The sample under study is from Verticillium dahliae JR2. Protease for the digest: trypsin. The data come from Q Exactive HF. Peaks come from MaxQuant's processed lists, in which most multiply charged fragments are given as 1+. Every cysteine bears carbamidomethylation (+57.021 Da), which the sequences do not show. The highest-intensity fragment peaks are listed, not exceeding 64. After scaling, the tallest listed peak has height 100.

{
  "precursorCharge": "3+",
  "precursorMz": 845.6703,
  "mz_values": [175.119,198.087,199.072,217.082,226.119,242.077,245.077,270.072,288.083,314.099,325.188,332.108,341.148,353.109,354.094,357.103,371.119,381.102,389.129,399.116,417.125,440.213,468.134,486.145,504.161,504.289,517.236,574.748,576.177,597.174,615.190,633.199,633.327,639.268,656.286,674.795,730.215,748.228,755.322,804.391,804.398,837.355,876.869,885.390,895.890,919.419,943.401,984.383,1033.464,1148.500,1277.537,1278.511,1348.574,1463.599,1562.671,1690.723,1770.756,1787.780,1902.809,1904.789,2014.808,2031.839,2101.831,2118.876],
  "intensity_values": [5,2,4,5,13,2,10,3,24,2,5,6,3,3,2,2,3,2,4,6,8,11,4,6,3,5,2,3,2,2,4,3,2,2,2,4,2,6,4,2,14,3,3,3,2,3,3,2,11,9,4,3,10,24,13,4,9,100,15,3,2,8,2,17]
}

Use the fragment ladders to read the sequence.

With m/z 845.6703 and charge 3+, the precursor has a neutral mass of 2533.989 Da.

y ions, from the C-terminus, starting at water plus a proton (19.018):
y1 175.119: +156.101 = R
y 504.289: +329.170 = a gap, left open
y 633.327: +129.038 = E
y 804.398: +171.071 = a gap consistent with G + N
y 919.419: +115.021 = D
y 1033.464: +114.045 = N
y 1148.500: +115.036 = D
y 1277.537: +129.037 = E
y 1348.574: +71.037 = A
y 1463.599: +115.025 = D
y 1562.671: +99.072 = V
y 1690.723: +128.052 = Q
y 1787.780: +97.057 = P
y 1902.809: +115.029 = D
y 2031.839: +129.030 = E
y 2118.876: +87.037 = S
From the final y ion to the full peptide (MH+): 416.12 = a gap, left open

b ladder (N-terminus first), start = proton (1.007):
b 288.083: +287.076 = a gap, left open
b 417.125: +129.042 = E
b 504.161: +87.036 = S
b 633.199: +129.038 = E
b 748.228: +115.029 = D

These singly charged ions give only part of the sequence: <287.076>ESEDPQVDAEDND<171.071>E<329.170>R.

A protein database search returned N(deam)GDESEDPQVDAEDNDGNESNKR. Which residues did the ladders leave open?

287.076 Da is N(deam)GD, whose residues add up to 287.075.
171.071 Da is GN, whose residues add up to 171.064.
329.170 Da is SNK, whose residues add up to 329.170.
The whole peptide comes to 2533.991 Da, against 2533.989 measured.

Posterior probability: 0.98
Ion assignments:
| m/z | ion |
|---|---|
| 175.119 | y1 |
| 504.289 | y4 |
| 633.327 | y5 |
| 804.398 | y7 |
| 919.419 | y8 |
| 1033.464 | y9 |
| 517.236 | y9^2 |
| 1148.500 | y10 |
| 574.748 | y10^2 |
| 1277.537 | y11 |
| 639.268 | y11^2 |
| 1348.574 | y12 |
| 674.795 | y12^2 |
| 1463.599 | y13 |
| 1562.671 | y14 |
| 1690.723 | y15 |
| 1787.780 | y16 |
| 1902.809 | y17 |
| 2031.839 | y18 |
| 2118.876 | y19 |
| 288.083 | b3 |
| 417.125 | b4 |
| 504.161 | b5 |
| 633.199 | b6 |
| 748.228 | b7 |
| 837.355 | y15-17^2 |
| 1770.756 | y16-17 |
| 885.390 | y16-18^2 |
| 943.401 | y17-17^2 |
| 2014.808 | y18-17 |
| 2101.831 | y19-17 |
| 270.072 | b3-18 |
| 399.116 | b4-18 |
| 486.145 | b5-18 |
| 615.190 | b6-18 |
| 730.215 | b7-18 |
| 389.129 | a4 |
| 199.072 | internal ES-18 |
| 217.082 | internal ES |
| 226.119 | internal PQ |
| 245.077 | internal DE |
| 314.099 | internal DES-18 |
| 325.188 | internal PQV |
| 332.108 | internal DES |
| 341.148 | internal DPQ |
| 440.213 | internal DPQV |